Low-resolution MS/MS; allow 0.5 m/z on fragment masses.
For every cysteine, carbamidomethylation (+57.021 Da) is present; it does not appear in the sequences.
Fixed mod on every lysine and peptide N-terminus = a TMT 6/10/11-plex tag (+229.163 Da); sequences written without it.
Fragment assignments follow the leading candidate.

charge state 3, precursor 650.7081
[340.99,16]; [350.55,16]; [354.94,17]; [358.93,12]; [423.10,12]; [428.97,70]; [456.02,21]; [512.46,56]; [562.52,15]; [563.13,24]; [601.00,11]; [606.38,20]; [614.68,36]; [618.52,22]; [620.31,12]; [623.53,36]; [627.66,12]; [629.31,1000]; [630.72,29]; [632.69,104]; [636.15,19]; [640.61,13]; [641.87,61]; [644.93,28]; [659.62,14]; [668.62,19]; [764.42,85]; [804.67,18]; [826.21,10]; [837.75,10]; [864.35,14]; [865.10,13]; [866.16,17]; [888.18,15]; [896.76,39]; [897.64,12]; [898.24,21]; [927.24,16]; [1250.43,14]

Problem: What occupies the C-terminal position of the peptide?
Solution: Arginine, R.

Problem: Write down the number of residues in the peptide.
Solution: The peptide has 13 residues.

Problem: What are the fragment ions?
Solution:
563.13 b6++
606.38 b7++
764.42 b10++
644.93 precursor-H2O+++

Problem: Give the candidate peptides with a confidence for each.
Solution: IKPLLTSSNDM[Oxidation]TR
Assignment confidence: 99%

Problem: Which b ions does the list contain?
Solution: b6, b7 and b10.

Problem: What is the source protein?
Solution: Myosin-1 (MYO1, P08964), residues 850 to 862.